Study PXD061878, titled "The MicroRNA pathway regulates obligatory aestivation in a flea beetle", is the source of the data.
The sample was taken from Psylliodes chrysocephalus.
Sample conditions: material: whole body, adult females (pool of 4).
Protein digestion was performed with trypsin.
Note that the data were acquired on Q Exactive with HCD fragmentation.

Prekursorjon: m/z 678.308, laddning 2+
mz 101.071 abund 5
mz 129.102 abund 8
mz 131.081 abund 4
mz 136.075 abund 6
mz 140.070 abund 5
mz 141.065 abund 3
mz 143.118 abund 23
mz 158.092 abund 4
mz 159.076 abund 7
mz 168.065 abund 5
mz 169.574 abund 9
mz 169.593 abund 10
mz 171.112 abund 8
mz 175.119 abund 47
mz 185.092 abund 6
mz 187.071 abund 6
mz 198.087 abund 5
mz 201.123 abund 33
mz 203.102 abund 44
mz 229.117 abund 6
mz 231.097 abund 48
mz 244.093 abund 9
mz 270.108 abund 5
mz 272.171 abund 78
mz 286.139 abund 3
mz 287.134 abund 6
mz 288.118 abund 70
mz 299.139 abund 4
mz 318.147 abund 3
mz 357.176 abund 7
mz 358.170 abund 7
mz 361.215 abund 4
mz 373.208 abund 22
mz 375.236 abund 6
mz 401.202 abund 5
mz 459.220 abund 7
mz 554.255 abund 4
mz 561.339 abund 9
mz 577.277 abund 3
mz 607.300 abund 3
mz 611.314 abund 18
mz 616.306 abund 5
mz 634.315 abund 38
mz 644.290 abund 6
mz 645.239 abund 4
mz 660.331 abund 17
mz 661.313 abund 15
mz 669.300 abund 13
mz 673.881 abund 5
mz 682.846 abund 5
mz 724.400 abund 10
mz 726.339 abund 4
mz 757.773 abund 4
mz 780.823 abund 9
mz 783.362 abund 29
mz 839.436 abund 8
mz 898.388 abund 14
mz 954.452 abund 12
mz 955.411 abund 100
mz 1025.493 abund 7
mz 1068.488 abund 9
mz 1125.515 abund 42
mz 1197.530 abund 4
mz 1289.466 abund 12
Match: TEGIGDGDSYSVR, probability 0.99
Chemical formula: C55H86N16O24; Explained intensity: 58%; Backbone bonds with an ion: 9 of 12; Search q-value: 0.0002; Organism: Psylliodes chrysocephalus; Measured neutral mass: 1354.601 Da
Assigned peaks: 175.12 y1 | 361.22 y3 | 611.31 y5 | 726.34 y6 | 783.36 y7 | 898.39 y8 | 955.41 y9 | 1068.49 y10 | 1125.52 y11 | 231.10 b2 | 288.12 b3 | 401.20 b4 | 158.09 y1-NH3 | 554.26 y11-H2O²⁺ | 270.11 b3-H2O | 203.10 a2 | 373.21 a4 | 669.30 prec-H2O²⁺ | 143.12 internal GI-CO | 159.08 internal EG-CO | 171.11 internal GI | 187.07 internal EG | 286.14 internal IGD | 357.18 internal EGIG | 136.08 imm(Y)